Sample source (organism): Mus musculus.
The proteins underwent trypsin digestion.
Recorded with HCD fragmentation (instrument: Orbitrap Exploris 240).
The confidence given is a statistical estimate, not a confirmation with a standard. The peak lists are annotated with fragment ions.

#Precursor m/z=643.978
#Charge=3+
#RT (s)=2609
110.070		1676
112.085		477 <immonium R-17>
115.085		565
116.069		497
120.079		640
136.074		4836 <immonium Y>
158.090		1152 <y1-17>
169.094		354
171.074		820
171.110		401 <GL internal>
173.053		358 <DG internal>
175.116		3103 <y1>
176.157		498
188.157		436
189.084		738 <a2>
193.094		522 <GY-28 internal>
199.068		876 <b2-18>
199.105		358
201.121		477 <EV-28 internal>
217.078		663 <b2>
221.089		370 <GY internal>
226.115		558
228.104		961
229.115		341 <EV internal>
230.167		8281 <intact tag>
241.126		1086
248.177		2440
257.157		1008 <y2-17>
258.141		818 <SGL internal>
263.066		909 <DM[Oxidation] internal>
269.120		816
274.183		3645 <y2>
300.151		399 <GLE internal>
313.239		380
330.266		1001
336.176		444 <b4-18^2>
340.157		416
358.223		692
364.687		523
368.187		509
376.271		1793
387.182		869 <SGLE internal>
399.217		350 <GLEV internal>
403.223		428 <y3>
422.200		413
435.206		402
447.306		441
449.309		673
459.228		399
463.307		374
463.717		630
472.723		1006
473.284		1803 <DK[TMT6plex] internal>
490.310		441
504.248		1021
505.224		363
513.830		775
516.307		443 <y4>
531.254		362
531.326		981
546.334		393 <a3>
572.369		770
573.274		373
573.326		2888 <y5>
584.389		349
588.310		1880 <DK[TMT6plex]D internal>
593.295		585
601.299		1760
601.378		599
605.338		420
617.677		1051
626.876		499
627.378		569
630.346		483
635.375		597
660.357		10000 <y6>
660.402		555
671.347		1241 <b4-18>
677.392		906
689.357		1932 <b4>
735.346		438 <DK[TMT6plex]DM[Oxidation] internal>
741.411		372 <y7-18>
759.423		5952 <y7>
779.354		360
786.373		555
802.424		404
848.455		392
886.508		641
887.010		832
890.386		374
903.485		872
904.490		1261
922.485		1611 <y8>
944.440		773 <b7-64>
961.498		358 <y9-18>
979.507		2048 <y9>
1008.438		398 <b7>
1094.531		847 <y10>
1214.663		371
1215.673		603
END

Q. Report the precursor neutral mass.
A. 1928.912 Da; that is (m/z − 1.00728) times 3.

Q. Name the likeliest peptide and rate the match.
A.
- TDK[TMT6plex]DM[Oxidation]DGYVSGLEVR, almost certain

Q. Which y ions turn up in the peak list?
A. y1, y2, y3, y4, y5, y6, y7, y8, y9 and y10.